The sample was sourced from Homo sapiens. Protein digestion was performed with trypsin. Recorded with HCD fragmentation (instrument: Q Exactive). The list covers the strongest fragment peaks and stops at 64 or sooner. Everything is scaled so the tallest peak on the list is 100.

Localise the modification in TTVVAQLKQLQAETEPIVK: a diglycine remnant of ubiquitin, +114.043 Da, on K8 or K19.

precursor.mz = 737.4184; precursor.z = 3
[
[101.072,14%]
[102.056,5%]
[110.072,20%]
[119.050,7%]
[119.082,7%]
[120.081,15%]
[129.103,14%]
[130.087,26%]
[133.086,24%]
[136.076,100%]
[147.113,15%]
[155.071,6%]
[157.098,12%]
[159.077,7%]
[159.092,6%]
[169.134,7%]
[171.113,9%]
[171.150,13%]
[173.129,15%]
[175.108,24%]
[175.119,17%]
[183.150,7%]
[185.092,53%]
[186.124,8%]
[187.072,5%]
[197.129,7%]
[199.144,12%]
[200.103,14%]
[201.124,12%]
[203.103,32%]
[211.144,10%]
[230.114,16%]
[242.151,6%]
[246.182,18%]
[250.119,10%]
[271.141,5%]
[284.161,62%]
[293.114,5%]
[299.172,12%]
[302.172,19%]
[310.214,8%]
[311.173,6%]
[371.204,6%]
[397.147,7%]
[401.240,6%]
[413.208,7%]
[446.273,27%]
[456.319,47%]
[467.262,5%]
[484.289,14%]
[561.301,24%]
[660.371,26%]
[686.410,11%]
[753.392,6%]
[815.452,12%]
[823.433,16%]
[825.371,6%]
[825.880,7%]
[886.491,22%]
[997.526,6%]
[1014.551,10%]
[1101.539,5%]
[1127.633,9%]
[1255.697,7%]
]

Placement on K8 fits y2 at 246.182, y4 at 456.319 and y8 at 886.491; placement on K19 does not. TTVVAQLK(+114.04)QLQAETEPIVK, modified at K8.

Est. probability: 99%
Peak assignments: 147.113: y1 | 246.182: y2 | 456.319: y4 | 686.410: y6 | 815.452: y7 | 886.491: y8 | 1014.551: y9 | 1127.633: y10 | 1255.697: y11 | 203.103: b2 | 302.172: b3 | 401.240: b4 | 129.103: y1-H2O | 130.087: y1-NH3 | 997.526: y9-NH3 | 185.092: b2-H2O | 284.161: b3-H2O | 175.108: a2 | 299.172: int(VAQ) | 310.214: int(PIV) | 484.289: int(QLK(+114.04)) | 101.072: imm Q | 102.056: imm E